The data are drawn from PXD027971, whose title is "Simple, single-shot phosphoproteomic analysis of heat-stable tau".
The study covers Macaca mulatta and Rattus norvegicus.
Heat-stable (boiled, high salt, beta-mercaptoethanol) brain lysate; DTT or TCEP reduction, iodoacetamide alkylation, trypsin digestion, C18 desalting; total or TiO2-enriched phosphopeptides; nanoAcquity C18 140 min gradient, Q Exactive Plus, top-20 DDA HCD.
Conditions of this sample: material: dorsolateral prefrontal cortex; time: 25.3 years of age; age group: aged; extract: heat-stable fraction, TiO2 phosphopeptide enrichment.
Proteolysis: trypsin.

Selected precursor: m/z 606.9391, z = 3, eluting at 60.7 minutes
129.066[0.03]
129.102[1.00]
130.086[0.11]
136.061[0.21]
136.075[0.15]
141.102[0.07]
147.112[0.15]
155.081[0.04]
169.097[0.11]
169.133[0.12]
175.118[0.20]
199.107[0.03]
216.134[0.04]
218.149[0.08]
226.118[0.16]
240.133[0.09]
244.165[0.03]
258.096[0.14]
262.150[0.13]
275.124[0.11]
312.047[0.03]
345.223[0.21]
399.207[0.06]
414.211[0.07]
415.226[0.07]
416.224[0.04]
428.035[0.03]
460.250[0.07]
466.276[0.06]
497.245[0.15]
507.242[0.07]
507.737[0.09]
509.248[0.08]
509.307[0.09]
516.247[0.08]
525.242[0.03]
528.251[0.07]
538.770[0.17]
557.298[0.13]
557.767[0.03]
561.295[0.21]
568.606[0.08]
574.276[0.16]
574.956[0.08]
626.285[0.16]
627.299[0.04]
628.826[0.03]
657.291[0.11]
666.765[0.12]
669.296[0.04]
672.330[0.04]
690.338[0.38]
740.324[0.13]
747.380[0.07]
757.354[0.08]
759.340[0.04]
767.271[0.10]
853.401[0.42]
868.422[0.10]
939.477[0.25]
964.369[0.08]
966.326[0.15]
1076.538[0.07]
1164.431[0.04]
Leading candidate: RQET(+79.97)ENKYETDLGR
Chance of being right: 99%
Theoretical neutral mass: 1817.7945 Da | Precursor mass error: +0.5 ppm | Cleavages seen: 7 of 13 | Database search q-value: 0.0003 | Neutral mass: 1817.795 Da
Peak labels: 136.075: imm(Y); 175.118: y1; 345.223: y3; 414.211: b3; 460.250: y4; 497.245: b4-H3PO4; 516.247: b8-H3PO4++; 561.295: y5; 574.276: p-H3PO4+++; 626.285: b5-H3PO4; 672.330: y6-H2O; 690.338: y6; 740.324: b6-H3PO4; 853.401: y7; 868.422: b7-H3PO4